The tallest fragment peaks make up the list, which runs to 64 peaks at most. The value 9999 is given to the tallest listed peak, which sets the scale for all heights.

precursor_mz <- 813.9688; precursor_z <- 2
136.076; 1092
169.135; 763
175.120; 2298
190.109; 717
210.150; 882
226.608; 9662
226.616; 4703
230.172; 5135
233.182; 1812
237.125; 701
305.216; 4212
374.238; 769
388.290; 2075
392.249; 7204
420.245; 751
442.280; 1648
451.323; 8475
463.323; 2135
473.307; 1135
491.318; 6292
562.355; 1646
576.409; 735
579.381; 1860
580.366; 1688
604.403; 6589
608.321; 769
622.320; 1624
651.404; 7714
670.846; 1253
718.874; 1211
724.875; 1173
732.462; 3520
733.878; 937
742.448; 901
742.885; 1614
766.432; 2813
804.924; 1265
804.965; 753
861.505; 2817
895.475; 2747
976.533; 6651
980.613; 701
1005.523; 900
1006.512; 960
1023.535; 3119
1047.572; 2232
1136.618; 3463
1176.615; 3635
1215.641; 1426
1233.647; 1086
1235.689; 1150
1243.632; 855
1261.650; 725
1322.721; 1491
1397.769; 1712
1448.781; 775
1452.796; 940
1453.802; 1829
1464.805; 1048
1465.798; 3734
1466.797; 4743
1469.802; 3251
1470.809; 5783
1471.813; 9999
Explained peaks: 451.323 = y1 +K(tmtpro) | 580.366 = y2 +E | 651.404 = y3 +A | 766.432 = y4 +D | 895.475 = y5 +E | 1023.535 = y6 +Q | 1136.618 = y7 +L | 1235.689 = y8 +V | 392.249 = b1 +(tmtpro)-S | 491.318 = b2 +V | 604.403 = b3 +L | 732.462 = b4 +Q | 861.505 = b5 +E | 976.533 = b6 +D | 1047.572 = b7 +A | 1176.615 = b8 +E | 562.355 = y2-H2O | 1005.523 = y6-H2O | 1006.512 = y6-NH3 | 473.307 = b2-H2O | 463.323 = a2 | 576.409 = a3 | 804.965 = parent-H2O²⁺ | 305.216 = whole tag
Peptide: (tmtpro)-SVLQEDAEK(tmtpro), probability 99%
Modifications: a TMTpro tag on the N-terminus and a TMTpro tag on K9
Calculated monoisotopic mass: 1625.9121 Da
Mass error: +6.7 ppm
Intensity explained: 49%
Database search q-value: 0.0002
Protein match: Rab GTPase-binding effector protein 1 (Rabep1, O35551)
Location: 246-254

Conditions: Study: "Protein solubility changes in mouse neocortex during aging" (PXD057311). This sample is of Mus musculus origin. Recorded for this sample: run type: fraction series; material: neocortex; fraction: basic pH fraction 54. The proteins underwent trypsin digestion. MS instrument: Orbitrap Exploris 480 | fragmentation: HCD.